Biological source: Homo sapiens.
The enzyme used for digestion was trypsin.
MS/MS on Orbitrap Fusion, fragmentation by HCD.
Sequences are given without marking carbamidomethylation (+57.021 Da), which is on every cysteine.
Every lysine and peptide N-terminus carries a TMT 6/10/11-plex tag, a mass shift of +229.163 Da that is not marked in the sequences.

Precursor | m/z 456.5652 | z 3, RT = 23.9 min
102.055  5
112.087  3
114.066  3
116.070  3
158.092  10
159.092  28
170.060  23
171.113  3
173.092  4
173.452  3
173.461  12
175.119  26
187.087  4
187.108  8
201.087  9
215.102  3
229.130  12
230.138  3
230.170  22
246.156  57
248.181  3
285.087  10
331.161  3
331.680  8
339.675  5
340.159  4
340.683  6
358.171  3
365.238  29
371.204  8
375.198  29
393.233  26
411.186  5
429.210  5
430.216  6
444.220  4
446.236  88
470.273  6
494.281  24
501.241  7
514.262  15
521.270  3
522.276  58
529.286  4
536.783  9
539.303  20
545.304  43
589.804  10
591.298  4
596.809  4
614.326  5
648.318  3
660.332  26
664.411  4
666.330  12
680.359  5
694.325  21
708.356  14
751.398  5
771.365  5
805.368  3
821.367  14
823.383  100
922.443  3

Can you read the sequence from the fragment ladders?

Charge 3+ and m/z 456.5652 put the neutral mass of the precursor at 1366.674 Da.

Take water plus a proton (19.018) as the start and read the y series from the C-terminus:
y1 175.119: +156.101 = R
y2 246.156: +71.037 = A
y3 375.198: +129.042 = E
y4 446.236: +71.038 = A
y5 545.304: +99.068 = V
y6 660.332: +115.028 = D
Gap from the last y ion to MH+: 707.35 = an unresolved gap

In the b series, reading runs from the N-terminus and begins at a proton (1.007):
b1 393.233: +392.226 = Y with the terminal +229.16
b2 522.276: +129.043 = E
b3 708.356: +186.080 = W
b4 823.383: +115.027 = D
b5 922.443: +99.060 = V

Matched peptide: YEWDVAEAR. Calculated mass: 1366.672 Da.

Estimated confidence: very strong, 99%
Peaks accounted for: immonium E = 102.055, immonium R-NH3 = 112.087, y1-NH3 = 158.092, immonium W = 159.092, int VA = 171.113, int AE-CO = 173.092, y1 = 175.119, int DV-CO = 187.108, int AE = 201.087, int DV = 215.102, y2-NH3 = 229.130, whole tag = 230.170, y2 = 246.156, y3-NH3 = 358.171, a1 = 365.238, y3 = 375.198, b1 = 393.233, y4-NH3 = 429.210, y4 = 446.236, a2 = 494.281, b2 = 522.276, y5 = 545.304, y6 = 660.332, a3 = 680.359, b3 = 708.356, b4-H2O = 805.368, b4 = 823.383, b5 = 922.443